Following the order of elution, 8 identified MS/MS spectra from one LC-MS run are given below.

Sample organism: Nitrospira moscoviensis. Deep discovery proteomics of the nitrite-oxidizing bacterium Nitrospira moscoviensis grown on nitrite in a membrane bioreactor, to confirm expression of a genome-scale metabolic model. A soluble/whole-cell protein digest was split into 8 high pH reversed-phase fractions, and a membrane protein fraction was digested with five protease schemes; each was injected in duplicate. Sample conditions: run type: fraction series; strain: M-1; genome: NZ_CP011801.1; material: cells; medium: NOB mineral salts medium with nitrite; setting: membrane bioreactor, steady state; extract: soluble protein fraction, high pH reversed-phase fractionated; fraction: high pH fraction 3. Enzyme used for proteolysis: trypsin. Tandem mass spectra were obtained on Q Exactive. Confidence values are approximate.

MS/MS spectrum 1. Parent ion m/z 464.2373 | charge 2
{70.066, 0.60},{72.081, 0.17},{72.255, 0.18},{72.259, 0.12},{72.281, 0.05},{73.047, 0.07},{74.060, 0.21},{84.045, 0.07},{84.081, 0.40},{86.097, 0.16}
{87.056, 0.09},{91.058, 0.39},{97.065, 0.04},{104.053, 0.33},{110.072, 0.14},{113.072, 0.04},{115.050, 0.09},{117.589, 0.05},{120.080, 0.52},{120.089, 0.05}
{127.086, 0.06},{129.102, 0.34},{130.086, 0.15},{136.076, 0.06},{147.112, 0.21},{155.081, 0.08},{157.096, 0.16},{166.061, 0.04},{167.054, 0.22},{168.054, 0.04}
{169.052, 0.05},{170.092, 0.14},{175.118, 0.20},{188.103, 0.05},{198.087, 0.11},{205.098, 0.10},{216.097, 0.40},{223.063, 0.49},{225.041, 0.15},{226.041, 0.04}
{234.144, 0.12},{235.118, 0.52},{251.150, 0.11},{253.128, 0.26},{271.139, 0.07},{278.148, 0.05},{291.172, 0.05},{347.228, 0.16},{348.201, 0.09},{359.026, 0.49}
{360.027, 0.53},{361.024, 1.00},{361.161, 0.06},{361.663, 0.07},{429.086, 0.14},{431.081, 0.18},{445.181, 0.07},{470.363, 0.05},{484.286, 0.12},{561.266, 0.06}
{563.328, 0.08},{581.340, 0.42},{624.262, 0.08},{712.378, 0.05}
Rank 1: GGTMPHLSK
Reliability: secure, 99%
Other candidates: n/a
Theoretical neutral mass: 926.4644 Da
Share of listed intensity explained: 37%
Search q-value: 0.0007
Annotated peaks: immonium P 70.066 | y5 581.340 | b3 216.097 | immonium K-NH3 84.081 | y1-H2O 129.102 | immonium M 104.053 | y1 147.112 | immonium T 74.060 | immonium L/I 86.097 | y3 347.228 | y1-NH3 130.086 | immonium H 110.072 | y2 234.144 | y4 484.286 | b3-H2O 198.087 | internal PHL 348.201 | b2 115.050 | a2 87.056 | y5-H2O 563.328 | y5²⁺ 291.172 | y6 712.378 | a3 188.103

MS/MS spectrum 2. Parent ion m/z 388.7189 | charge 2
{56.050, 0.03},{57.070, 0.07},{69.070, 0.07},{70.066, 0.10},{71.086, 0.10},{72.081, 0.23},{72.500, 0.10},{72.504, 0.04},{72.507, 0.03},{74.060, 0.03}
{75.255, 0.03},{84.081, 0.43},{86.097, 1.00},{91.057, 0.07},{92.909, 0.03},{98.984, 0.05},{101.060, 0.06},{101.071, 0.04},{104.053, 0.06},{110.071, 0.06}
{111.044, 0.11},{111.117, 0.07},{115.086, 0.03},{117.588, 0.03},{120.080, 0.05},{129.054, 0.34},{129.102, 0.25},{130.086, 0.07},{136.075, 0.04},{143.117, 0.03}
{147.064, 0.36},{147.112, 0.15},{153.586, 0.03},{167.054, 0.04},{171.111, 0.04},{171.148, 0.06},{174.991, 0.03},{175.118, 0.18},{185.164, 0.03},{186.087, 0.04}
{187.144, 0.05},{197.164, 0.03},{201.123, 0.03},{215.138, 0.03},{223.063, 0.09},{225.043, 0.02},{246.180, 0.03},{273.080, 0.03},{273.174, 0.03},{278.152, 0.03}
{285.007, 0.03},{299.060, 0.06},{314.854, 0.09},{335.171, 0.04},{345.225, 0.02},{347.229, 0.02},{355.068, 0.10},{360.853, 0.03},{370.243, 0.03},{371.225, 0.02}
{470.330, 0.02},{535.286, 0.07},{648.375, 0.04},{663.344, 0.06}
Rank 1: IGQMTVK
Reliability: probable, 90%
Other candidates: n/a
Theoretical neutral mass: 775.4262 Da
Share of listed intensity explained: 44%
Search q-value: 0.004
Annotated peaks: immonium L/I 86.097 | immonium K-NH3 84.081 | y1-H2O 129.102 | immonium V 72.081 | y1 147.112 | y1-NH3 130.086 | immonium M 104.053 | y6 663.344 | immonium Q 101.071 | b2 171.111 | y2 246.180 | a2 143.117 | immonium T 74.060 | y3 347.229

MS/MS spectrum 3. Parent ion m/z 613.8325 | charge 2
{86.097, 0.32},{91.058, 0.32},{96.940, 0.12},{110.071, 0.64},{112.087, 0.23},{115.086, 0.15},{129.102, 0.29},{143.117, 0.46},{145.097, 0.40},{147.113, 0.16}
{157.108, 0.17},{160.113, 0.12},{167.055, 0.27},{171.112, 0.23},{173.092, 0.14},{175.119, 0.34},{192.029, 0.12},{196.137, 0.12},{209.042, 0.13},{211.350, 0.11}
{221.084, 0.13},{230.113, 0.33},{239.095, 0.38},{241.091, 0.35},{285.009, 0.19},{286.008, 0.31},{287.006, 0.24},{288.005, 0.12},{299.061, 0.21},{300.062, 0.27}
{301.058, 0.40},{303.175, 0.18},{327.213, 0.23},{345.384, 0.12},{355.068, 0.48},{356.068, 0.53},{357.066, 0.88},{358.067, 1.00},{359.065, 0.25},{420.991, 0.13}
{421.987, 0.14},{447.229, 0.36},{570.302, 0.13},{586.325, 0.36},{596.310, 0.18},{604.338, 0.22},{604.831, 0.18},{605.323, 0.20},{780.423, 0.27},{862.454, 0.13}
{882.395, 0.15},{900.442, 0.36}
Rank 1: GLRPLAGDASNR
Reliability: probable, 90%
Other candidates: n/a
Theoretical neutral mass: 1225.6527 Da
Share of listed intensity explained: 24%
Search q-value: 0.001
Annotated peaks: a2 143.117 | y4 447.229 | y9 900.442 | y1 175.119 | immonium L/I 86.097 | b8 780.423 | b2 171.112 | immonium R-NH3 112.087 | b3 327.213 | parent-NH3²⁺ 605.323 | parent-H2O²⁺ 604.831 | y1-H2O 157.108

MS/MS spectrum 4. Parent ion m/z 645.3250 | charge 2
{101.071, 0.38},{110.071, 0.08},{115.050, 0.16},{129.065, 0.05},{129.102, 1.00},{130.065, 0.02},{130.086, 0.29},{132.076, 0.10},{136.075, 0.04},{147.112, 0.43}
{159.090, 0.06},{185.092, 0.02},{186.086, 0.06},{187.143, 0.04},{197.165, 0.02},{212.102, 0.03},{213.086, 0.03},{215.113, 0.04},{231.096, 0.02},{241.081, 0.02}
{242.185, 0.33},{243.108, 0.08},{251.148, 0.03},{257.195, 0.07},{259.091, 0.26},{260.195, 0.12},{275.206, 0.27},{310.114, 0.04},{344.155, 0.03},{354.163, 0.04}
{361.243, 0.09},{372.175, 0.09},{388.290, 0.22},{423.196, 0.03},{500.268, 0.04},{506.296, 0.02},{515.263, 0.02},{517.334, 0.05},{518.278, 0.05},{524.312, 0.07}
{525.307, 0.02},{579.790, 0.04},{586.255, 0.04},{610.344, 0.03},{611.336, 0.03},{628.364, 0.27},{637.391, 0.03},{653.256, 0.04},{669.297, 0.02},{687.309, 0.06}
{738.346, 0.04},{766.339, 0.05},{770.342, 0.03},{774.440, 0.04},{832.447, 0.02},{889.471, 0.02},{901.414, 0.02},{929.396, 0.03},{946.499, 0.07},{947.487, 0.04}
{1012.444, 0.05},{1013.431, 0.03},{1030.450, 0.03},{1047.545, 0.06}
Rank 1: GGQTGDHLYTIK
Reliability: secure, 99%
Other candidates: n/a
Theoretical neutral mass: 1288.6412 Da
Share of listed intensity explained: 64%
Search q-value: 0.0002
Annotated peaks: y1-H2O 129.102 | y1 147.112 | immonium Q 101.071 | y2-H2O 242.185 | y1-NH3 130.086 | b2 115.050 | y2 260.195 | y3 361.243 | immonium H 110.071 | b3 243.108 | y8 946.499 | y4 524.312 | y9 1047.545 | b10-H2O 1012.444 | b8 766.339 | b7 653.256 | internal GDH 310.114 | immonium Y 136.075 | a8 738.346 | y6 774.440 | a3 215.113 | y10-NH3²⁺ 579.790 | y5 637.391 | b10 1030.450 | b9 929.396 | b10-NH3 1013.431 | internal GDHL 423.196 | b4 344.155 | y7 889.471 | y9-H2O²⁺ 515.263 | a9 901.414 | y4-H2O 506.296

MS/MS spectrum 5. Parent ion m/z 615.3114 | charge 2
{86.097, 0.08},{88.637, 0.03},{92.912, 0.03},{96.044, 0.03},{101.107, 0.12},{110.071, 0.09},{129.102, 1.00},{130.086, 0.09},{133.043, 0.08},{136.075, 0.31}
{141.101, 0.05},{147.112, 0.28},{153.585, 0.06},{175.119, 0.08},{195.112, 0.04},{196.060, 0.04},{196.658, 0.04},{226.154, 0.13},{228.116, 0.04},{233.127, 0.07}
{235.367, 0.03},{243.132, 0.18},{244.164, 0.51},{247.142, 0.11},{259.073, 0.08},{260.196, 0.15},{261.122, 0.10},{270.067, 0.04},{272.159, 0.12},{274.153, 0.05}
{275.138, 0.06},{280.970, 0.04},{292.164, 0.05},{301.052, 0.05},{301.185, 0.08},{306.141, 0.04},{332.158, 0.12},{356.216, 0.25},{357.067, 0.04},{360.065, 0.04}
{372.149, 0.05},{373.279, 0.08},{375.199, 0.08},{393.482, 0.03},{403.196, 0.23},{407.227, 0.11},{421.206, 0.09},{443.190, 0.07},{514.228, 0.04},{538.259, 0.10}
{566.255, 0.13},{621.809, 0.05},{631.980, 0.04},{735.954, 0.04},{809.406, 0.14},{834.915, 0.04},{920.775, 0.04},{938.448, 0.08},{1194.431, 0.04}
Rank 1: KYEPYAAYPK
Reliability: secure, 99%
Other candidates: n/a
Theoretical neutral mass: 1228.6128 Da
Share of listed intensity explained: 54%
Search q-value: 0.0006
Annotated peaks: y1-H2O 129.102 | y2 244.164 | immonium Y 136.075 | y1 147.112 | b3-H2O 403.196 | y2-H2O 226.154 | internal PYAAY 566.255 | b5-H2O²⁺ 332.158 | a1 101.107 | y3 407.227 | b3 421.206 | y1-NH3 130.086 | y8 938.448 | b2-NH3 275.138 | b2-H2O 274.153 | b2 292.164 | internal YAA 306.141

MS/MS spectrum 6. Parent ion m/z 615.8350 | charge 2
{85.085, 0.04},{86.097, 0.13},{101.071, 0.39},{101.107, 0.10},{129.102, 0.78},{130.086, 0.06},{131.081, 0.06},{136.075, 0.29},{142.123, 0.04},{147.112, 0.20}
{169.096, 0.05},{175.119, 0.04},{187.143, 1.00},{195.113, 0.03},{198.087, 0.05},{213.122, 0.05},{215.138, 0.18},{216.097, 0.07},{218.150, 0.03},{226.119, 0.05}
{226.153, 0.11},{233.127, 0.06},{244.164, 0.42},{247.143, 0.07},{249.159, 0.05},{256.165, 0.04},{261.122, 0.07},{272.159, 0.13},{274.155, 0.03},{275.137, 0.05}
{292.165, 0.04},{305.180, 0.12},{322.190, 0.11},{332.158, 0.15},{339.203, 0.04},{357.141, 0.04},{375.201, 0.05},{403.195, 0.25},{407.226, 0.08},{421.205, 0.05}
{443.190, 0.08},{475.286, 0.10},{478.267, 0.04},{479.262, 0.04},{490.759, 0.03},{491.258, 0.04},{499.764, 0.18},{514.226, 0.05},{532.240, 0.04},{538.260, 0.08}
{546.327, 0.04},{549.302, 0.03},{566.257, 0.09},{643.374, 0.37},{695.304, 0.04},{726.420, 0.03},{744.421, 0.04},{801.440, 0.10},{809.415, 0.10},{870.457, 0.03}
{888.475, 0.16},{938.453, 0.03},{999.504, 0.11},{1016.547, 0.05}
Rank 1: TIQSGTPAGLSAK
Reliability: secure, 99%
Other candidates: n/a
Theoretical neutral mass: 1229.6616 Da
Share of listed intensity explained: 61%
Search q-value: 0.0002
Annotated peaks: a2 187.143 | y1-H2O 129.102 | immonium Q 101.071 | y7 643.374 | y1 147.112 | b2 215.138 | y11-H2O²⁺ 499.764 | y10 888.475 | immonium L/I 86.097 | internal LSA 272.159 | y3 305.180 | y11-NH3 999.504 | y7²⁺ 322.190 | y5 475.286 | y9 801.440 | immonium K 101.107 | internal QS 216.097 | y1-NH3 130.086 | internal QS-H2O 198.087 | internal PAG 226.119 | internal PA 169.096 | internal PAGL 339.203 | y6 546.327 | y8 744.421 | y2 218.150 | y10-H2O 870.457
Likely interfering peptide: KYEPYAAYPK/2 at m/z 615.31, with y2 244.164 | b2 292.165 | y3 407.226 | b3 421.205 | y4 478.267 | y5 549.302 | y7 809.415 | y8 938.453

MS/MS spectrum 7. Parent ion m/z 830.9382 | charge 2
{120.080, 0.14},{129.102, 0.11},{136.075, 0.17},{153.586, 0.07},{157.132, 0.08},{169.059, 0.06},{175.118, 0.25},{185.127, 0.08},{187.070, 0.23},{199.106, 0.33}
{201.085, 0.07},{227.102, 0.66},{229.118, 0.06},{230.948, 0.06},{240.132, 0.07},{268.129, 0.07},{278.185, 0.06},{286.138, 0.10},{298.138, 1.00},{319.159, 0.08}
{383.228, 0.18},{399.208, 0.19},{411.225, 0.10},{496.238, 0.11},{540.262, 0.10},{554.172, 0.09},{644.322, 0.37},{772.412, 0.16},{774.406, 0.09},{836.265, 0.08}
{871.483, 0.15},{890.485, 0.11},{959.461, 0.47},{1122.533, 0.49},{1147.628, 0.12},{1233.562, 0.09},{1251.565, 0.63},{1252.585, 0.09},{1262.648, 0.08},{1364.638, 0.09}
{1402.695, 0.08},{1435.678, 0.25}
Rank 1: EGVLDYLVKPVEGDK
Reliability: secure, 99%
Other candidates: n/a
Theoretical neutral mass: 1659.8720 Da
Share of listed intensity explained: 23%
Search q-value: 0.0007
Annotated peaks: y6 644.322 | b2 187.070 | immonium Y 136.075 | y7 772.412 | y8 871.483 | y10 1147.628 | y1-H2O 129.102 | b5-H2O 496.238 | b3 286.138 | y11 1262.648 | y3 319.159 | b3-H2O 268.129 | b2-H2O 169.059

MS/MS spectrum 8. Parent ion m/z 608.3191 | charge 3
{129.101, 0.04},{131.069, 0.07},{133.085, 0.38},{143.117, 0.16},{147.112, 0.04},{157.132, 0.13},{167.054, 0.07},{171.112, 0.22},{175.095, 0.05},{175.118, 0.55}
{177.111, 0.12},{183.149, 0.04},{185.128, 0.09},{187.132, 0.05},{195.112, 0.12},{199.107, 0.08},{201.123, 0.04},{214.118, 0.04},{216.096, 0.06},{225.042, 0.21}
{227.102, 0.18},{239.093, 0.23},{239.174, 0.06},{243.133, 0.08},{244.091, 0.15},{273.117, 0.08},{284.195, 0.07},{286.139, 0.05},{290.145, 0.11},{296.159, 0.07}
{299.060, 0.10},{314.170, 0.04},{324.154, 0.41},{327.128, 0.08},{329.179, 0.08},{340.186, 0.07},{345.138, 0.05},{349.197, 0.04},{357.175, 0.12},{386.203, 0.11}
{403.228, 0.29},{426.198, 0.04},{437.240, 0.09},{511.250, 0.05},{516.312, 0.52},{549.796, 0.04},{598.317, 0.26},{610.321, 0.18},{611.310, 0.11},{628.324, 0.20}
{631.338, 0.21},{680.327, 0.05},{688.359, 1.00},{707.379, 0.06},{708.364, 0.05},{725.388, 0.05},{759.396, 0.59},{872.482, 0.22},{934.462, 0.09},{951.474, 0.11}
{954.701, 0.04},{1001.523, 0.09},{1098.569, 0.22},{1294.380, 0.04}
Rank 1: VALENTPPELAGDIIDR
Reliability: secure, 99%
Other candidates: n/a
Theoretical neutral mass: 1821.9472 Da
Share of listed intensity explained: 76%
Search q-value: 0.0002
Annotated peaks: y6 688.359 | y7 759.396 | y1 175.118 | y4 516.312 | internal PPE 324.154 | y3 403.228 | y11²⁺ 598.317 | y10 1098.569 | y8 872.482 | b2 171.112 | y5 631.338 | b6 628.324 | internal PE 227.102 | b6-H2O 610.321 | a2 143.117 | internal EN 244.091 | internal AL-CO 157.132 | internal LEN 357.175 | internal PP 195.112 | y2 290.145 | y3-NH3 386.203 | b9 951.474 | internal PPEL 437.240 | internal AL 185.128 | y9 1001.523 | internal LE 243.133 | internal TP 199.107 | y2-NH3 273.117 | internal ENT-H2O 327.128 | b3 284.195 | internal PEL 340.186 | internal TPP 296.159 | internal NT 216.096 | internal ENT 345.138 | internal GDI 286.139 | y10²⁺ 549.796 | internal ALE 314.170